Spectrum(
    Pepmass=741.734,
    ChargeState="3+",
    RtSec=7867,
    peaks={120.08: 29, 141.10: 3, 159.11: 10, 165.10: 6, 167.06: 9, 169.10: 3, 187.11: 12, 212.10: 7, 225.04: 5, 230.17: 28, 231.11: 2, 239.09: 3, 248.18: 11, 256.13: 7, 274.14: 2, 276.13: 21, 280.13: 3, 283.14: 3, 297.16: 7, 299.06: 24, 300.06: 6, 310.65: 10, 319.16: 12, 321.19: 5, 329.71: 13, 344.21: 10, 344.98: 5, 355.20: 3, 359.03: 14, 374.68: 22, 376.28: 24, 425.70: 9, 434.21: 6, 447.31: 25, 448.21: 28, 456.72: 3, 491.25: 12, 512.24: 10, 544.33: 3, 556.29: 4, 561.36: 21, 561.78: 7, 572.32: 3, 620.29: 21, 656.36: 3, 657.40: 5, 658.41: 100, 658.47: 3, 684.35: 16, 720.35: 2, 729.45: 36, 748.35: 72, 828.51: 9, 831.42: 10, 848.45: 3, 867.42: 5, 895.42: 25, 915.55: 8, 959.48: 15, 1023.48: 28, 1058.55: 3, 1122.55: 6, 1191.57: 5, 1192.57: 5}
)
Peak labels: y1 +K(tmt) (376.28), y2 +A (447.31), y3 +N (561.36), y4 +P (658.41), y4 2+ (329.71), y5 +A (729.45), y6 +V (828.51), y7 +S (915.55), b1 +(tmt)-N (344.21), b2 +M(ox) (491.25), b3 +E (620.29), b4 +Q (748.35), b5 +F (895.42), b6 +Q (1023.48), b7 +V (1122.55), y3-NH3 (544.33), y4-NH3 2+ (321.19), b3-CH4SO (556.29), b4-CH4SO (684.35), b5-CH4SO (831.42), b6-CH4SO (959.48), b7-CH4SO (1058.55), b8-H2O (1191.57), a4 (720.35), a5 (867.42), int(AP-CO) (141.10), int(VS-CO) (159.11), int(AP) (169.10), int(VS) (187.11), int(PN) (212.10), int(SVS-H2O) (256.13), int(SVS) (274.14), int(QF) (276.13), int(APN) (283.14), int(SVAP) (355.20), Imm-F (120.08), tag ion (230.17), b8-H2O iso1 (1192.57)
Sequence: (tmt)-NM(ox)EQFQVSVSVAPNAK(tmt) (very strong)
Modified residues: a TMT 6/10/11-plex tag on the N-terminus, oxidation on M2 and a TMT 6/10/11-plex tag on K16
Bonds covered: 14 of 15
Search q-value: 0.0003
Species: Homo sapiens
Observed mass: 2222.180 Da

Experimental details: Sample from Homo sapiens. Experimental condition: material: lung tissue; clinical group: never-smoker lung adenocarcinoma without EGFR or ALK alteration; extract: tryptic peptides, high-pH reversed-phase fraction, global proteome; fraction: 5. Proteolysis: trypsin. Acquisition: HCD on Q Exactive.